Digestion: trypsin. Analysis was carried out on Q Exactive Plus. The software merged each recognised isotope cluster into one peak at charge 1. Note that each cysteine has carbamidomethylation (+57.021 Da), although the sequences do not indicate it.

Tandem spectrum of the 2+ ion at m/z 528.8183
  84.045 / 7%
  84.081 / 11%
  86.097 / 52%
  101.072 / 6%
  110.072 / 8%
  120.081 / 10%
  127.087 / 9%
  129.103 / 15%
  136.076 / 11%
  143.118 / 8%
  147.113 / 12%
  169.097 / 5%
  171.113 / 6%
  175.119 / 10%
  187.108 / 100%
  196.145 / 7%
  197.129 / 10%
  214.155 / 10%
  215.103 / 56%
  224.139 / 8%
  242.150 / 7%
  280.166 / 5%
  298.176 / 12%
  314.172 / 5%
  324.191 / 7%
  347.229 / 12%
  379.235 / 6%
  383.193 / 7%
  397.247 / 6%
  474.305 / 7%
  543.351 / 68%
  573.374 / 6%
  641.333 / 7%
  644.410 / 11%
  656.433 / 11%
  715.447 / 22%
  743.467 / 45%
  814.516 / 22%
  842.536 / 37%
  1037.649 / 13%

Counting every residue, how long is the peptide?
It contains 10 residues.

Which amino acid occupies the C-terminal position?
Lysine (K)

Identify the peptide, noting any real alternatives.
DVVSIPVTVK
P(correct): 99%

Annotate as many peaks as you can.
y1 +K 147.113
y3 +TV 347.229
y5 +PV 543.351
y6 +I 656.433
y7 +S 743.467
y8 +V 842.536
b2 +DV 215.103
b3 +V 314.172
y1-H2O 129.103
b4-H2O 383.193
a2 187.108
int(PV) 197.129
int(SIP-H2O) 280.166
int(SIP) 298.176
int(VSIP) 397.247
imm K-NH3 84.081
imm L/I 86.097